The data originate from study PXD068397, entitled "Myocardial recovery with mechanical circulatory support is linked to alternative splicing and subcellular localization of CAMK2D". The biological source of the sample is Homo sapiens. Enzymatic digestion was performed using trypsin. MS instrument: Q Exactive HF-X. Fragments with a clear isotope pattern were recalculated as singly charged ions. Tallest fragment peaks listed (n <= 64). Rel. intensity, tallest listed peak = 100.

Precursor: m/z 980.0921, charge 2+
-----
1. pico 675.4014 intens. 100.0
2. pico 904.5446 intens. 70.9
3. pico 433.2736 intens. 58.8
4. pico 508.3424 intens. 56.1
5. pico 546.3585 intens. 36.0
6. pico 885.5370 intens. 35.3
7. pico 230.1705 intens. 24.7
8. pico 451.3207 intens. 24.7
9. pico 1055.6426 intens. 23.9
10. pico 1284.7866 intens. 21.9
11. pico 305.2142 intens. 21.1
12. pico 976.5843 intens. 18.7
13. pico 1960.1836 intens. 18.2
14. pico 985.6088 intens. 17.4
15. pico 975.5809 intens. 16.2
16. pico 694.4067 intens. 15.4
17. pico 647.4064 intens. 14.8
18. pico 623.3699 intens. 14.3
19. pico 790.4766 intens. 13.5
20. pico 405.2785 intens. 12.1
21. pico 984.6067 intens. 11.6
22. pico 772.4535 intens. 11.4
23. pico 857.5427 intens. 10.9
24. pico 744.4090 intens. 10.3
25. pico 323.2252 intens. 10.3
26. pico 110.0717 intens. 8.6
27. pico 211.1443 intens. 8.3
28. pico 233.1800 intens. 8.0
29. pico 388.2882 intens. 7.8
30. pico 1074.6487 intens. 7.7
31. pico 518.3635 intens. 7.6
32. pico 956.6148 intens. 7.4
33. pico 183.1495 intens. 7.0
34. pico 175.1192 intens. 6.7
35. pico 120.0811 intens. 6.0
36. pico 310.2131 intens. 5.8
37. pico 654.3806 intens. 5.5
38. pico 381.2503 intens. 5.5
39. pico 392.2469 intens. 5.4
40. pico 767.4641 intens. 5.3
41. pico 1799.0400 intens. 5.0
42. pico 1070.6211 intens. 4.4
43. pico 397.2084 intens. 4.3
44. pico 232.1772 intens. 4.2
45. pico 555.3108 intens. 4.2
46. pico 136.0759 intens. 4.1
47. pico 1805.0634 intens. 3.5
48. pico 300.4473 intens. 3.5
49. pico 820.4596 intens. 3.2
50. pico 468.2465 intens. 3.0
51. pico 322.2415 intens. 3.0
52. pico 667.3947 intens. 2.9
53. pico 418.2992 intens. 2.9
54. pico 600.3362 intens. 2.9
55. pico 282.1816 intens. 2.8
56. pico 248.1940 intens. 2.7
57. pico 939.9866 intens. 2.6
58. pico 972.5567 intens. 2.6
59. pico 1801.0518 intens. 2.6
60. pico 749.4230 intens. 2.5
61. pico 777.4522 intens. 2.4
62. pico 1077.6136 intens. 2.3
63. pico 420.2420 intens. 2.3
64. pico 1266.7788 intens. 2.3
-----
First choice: (tmtpro)-QLEPLVAPLADGK(tmtpro) (almost certain)
Modified residues: a TMTpro tag on the N-terminus and a TMTpro tag on K13; Share of listed intensity explained: 75%; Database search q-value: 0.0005; From protein: Vam6/Vps39-like protein (VPS39, Q96JC1); Protein's organism: Homo sapiens; Measured neutral mass: 1958.170 Da; Order not shown by the fragments: P8-L9
Matched peaks: 451.3207 [y1]; 508.3424 [y2]; 623.3699 [y3]; 694.4067 [y4]; 904.5446 [y6]; 975.5809 [y7]; 1074.6487 [y8]; 1284.7866 [y10]; 433.2736 [b1]; 546.3585 [b2]; 675.4014 [b3]; 772.4535 [b4]; 885.5370 [b5]; 984.6067 [b6]; 1055.6426 [b7]; 1266.7788 [y10-H2O]; 405.2785 [a1]; 518.3635 [a2]; 647.4064 [a3]; 857.5427 [a5]; 956.6148 [a6]; 183.1495 [int. PL-CO]; 211.1443 [int. PL]; 282.1816 [int. APL]; 310.2131 [int. PLV]; 381.2503 [int. PLVA]; 397.2084 [int. PLAD]; 305.2142 [cleaved tag]; 976.5843 [y7+i]